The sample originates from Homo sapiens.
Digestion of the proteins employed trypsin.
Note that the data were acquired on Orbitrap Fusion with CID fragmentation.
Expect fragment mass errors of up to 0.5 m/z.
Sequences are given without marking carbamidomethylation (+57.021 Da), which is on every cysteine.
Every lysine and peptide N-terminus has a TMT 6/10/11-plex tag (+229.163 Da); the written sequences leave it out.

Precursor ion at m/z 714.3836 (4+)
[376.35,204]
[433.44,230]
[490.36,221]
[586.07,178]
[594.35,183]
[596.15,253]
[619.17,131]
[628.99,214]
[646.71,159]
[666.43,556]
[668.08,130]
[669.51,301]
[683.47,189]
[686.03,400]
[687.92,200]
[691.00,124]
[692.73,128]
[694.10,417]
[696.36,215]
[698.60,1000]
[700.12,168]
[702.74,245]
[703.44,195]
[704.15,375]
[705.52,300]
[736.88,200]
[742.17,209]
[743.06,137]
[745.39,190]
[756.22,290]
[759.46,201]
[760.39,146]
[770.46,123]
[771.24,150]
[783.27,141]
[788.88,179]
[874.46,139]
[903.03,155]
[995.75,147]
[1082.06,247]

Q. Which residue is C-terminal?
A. Lysine (K)

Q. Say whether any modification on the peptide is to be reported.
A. Yes, the peptide carries oxidation on M13.

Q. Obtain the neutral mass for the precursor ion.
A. That works out to 2853.505 Da: (m/z − 1.00728) × 4.

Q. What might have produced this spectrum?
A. LNHVGDWGTQFGM[Oxidation]LIAHLQDK
Confidence: high
Other contenders: n/a

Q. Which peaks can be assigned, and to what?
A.
* 376.35 = y1
* 619.17 = y3
* 686.03 = y10++
* 759.46 = y11++
* 874.46 = y13++
* 995.75 = y15++
* 594.35 = b3
* 433.44 = b6++
* 669.51 = b10++

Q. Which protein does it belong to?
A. Arginine--tRNA ligase, cytoplasmic (RARS1, P54136), residues 235 to 255.

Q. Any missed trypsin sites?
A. The peptide contains none.